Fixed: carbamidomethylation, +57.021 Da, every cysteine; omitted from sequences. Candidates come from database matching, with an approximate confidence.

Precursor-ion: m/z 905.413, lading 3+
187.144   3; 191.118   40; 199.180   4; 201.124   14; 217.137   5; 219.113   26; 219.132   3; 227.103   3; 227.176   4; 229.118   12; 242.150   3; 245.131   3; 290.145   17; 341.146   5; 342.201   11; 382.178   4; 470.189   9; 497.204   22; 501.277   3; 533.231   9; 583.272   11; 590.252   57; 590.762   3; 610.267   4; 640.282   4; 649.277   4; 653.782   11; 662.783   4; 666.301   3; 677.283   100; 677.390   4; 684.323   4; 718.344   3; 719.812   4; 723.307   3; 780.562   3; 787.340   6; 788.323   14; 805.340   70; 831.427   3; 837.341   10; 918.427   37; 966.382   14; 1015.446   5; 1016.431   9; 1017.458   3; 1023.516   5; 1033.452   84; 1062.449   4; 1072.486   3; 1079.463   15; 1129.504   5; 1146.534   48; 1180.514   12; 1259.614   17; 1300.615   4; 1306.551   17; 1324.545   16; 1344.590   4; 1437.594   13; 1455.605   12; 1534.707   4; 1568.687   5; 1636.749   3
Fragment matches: 290.145 -> y2; 533.231 -> y4; 590.252 -> y5; 677.283 -> y6; 805.340 -> y7; 918.427 -> y8; 1033.452 -> y9; 1146.534 -> y10; 1259.614 -> y11; 1534.707 -> y14; 219.113 -> b2; 382.178 -> b3; 497.204 -> b4; 837.341 -> b7; 966.382 -> b8; 1079.463 -> b9; 1180.514 -> b10; 1455.605 -> b13; 1568.687 -> b14; 787.340 -> y7-H2O; 788.323 -> y7-NH3; 1015.446 -> y9-H2O; 1016.431 -> y9-NH3; 1129.504 -> y10-NH3; 1062.449 -> b9-NH3; 1306.551 -> b12-H2O; 1437.594 -> b13-H2O; 191.118 -> a2; 199.180 -> internal LI-CO; 201.124 -> internal ID-CO; 217.137 -> internal ML-CO; 227.103 -> internal PE; 227.176 -> internal LI; 229.118 -> internal ID; 242.150 -> internal LQ; 245.131 -> internal ML; 341.146 -> internal PEN; 342.201 -> internal LID; 470.189 -> internal PENE; 583.272 -> internal PENEL; 684.323 -> internal PENELT
Peptide call: AFYDPENELTGSMLIDLQSGNEDR
Confidence: 0.99
Other candidates: n/a
Intensity explained: 89%
Bond coverage: 16 of 23
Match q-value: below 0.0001
Protein: Ribosomal protein S12 methylthiotransferase accessory factor YcaO (ycaO, P75838)
Protein's organism: Escherichia coli
Observed mass: 2713.217 Da
Order not fixed by the main ion series: A1-F2, P5-N7, G11-M13, N21-E22, D23-R24

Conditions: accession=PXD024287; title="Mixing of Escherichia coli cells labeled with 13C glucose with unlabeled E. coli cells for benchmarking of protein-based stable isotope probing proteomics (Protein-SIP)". The sample derives from Escherichia coli. Conditions of this sample: strain: K-12; material: cell pellet; medium: M9 minimal medium with glucose. Cleavage enzyme: trypsin. Run on Q Exactive Plus, fragmented with HCD.